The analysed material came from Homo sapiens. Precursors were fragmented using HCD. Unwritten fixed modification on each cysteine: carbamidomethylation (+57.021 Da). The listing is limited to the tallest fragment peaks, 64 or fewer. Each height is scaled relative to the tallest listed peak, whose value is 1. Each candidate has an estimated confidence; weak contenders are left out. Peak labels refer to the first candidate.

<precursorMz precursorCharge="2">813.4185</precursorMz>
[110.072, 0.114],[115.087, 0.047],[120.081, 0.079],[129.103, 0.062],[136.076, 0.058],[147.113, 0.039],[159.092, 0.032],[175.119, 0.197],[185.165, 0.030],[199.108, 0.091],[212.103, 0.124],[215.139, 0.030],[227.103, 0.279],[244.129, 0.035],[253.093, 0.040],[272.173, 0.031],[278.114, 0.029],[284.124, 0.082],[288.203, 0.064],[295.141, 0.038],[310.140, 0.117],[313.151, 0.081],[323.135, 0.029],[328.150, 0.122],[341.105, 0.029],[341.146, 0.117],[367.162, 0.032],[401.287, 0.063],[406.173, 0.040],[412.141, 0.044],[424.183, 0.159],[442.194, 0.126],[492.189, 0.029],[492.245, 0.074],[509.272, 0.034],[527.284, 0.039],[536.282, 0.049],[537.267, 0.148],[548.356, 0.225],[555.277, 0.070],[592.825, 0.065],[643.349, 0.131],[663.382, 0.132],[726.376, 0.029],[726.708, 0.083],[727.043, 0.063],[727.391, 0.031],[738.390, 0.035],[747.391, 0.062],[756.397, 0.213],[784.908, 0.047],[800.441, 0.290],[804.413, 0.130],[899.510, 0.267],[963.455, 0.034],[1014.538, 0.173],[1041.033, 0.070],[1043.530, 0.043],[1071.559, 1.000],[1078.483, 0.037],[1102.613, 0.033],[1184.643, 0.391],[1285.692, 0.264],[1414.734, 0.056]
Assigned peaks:
- 1071.559: y_9
- 1184.643: y_10
- 800.441: y_6
- 227.103: internal PE
- 899.510: y_7
- 1285.692: y_11
- 548.356: y_4
- 756.397: y_13 2+
- 175.119: y_1
- 1014.538: y_8
- 424.183: b_5-H2O
- 537.267: b_6-H2O
- 663.382: y_5
- 643.349: y_11 2+
- 804.413: p-H2O 2+
- 442.194: b_5
- 212.103: b_3
- 328.150: internal PET
- 341.146: b_4
- 310.140: internal PET-H2O
- 110.072: H immonium
- 199.108: internal PE-CO
- 284.124: internal GPE
- 313.151: a_4
- 120.081: F immonium
- 555.277: b_6
- 592.825: y_10 2+
- 288.203: y_2
- 401.287: y_3
- 747.391: y_13-H2O 2+
- 1414.734: y_12
- 536.282: y_9 2+
- 784.908: y_14 2+
- 253.093: internal HD
- 527.284: a_6
- 1078.483: b_11
- 963.455: b_10
- 215.139: internal TL
- 323.135: b_4-H2O
Proposed peptides:
  GGPETLGDVHDFLLR	0.99
Calculated monoisotopic mass: 1624.8209 Da | Source protein: Ferrochelatase, mitochondrial (FECH, P22830) | Protein positions: 77-91 | Taxon: Homo sapiens